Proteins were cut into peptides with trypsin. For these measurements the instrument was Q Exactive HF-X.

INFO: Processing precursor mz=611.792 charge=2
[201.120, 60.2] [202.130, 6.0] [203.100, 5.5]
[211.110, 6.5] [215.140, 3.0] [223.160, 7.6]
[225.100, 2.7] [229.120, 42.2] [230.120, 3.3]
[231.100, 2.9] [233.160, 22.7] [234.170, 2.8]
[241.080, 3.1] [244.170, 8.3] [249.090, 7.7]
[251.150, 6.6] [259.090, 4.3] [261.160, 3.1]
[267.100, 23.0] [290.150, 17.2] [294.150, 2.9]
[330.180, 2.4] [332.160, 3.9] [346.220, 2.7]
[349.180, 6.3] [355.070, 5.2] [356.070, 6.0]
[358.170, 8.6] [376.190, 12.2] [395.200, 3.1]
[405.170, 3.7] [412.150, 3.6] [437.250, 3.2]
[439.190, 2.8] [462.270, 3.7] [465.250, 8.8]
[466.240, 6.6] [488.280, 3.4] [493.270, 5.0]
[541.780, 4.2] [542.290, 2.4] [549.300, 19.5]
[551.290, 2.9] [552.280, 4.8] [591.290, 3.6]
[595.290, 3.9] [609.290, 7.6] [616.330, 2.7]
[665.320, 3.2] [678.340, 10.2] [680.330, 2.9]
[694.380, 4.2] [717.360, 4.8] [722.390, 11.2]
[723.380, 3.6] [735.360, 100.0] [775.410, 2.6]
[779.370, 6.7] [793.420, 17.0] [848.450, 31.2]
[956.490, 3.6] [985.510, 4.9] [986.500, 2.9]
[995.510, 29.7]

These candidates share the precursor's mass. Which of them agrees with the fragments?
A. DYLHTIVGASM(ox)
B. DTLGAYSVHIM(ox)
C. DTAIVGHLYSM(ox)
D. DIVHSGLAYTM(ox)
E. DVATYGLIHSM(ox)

D

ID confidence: 0.99
Explained peaks: 201.12 -> a2, 211.11 -> b2-H2O, 229.12 -> b2, 249.09 -> y2-H2O, 267.10 -> y2, 412.15 -> y3-H2O, 437.25 -> a4, 439.19 -> y8-H2O²⁺, 465.25 -> b4, 552.28 -> b5, 591.29 -> b6-H2O, 609.29 -> b6, 722.39 -> b7, 775.41 -> b8-H2O, 793.42 -> b8, 956.49 -> b9